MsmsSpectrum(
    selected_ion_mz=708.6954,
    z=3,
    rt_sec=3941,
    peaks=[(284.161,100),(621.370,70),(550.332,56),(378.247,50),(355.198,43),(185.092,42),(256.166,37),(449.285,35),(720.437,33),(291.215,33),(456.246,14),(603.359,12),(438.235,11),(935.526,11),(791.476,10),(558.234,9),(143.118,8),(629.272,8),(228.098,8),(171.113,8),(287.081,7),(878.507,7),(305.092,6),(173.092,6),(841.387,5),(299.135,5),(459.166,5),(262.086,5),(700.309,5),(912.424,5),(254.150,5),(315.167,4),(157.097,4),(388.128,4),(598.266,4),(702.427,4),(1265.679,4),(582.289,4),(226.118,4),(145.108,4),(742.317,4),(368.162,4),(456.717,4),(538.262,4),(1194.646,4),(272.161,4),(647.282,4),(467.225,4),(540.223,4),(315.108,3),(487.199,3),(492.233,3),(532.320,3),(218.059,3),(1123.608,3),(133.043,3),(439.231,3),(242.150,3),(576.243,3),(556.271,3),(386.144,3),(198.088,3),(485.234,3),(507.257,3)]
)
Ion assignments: y1 +K[iTRAQ4plex] at 291.215, y2 +S at 378.247, y3 +A at 449.285, y4 +T at 550.332, y5 +A at 621.370, y6 +V at 720.437, y7 +A at 791.476, y8 +S at 878.507, y9 +G at 935.526, y11 +ST at 1123.608, y12 +A at 1194.646, y13 +A at 1265.679, b2 +[Acetyl]-AA at 185.092, b3 +V at 284.161, b4 +A at 355.198, b5 +T at 456.246, y4-H2O at 532.320, y5-H2O at 603.359, y6-H2O at 702.427, b5-H2O at 438.235, b6-H2O at 598.266, b8-H2O at 742.317, b9-H2O at 841.387, b10-H2O at 912.424, a2 at 157.097, a3 at 256.166, internal-AV-CO at 143.118, internal-AV at 171.113, internal-AT at 173.092, internal-C[Carbamidomethyl]G at 218.059, internal-AVA at 242.150, internal-VAT-H2O at 254.150, internal-TC[Carbamidomethyl] at 262.086, internal-VAT at 272.161, internal-C[Carbamidomethyl]GS-H2O at 287.081, internal-C[Carbamidomethyl]GS at 305.092, internal-GSVA at 315.167, C(cam) immonium at 133.043, cleaved tag at 145.108
Sequences that fit: {"[Acetyl]-AAVATC[Carbamidomethyl]GSVAASTGSAVATASK[iTRAQ4plex]": "99%"}
Molecular formula: C84[13C]3H150N25[15N]O33S
Explained intensity: 86%
Cleavages seen: 16 of 21
Protein: Elongator complex protein 4 (ELP4, Q96EB1)
Position in protein: 2-23
Protein's organism: Homo sapiens
Order not fixed by the main ion series: A1-A2, C6-V9, S12-T13

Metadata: The sample comes from Homo sapiens. Experimental condition: strain: HCT116; material: cells; health: colorectal cancer; itraq mix: metastatic clone (116, 117) vs non-metastatic parent clone (114, 115). Protease: trypsin. The instrument used was LTQ Orbitrap Velos.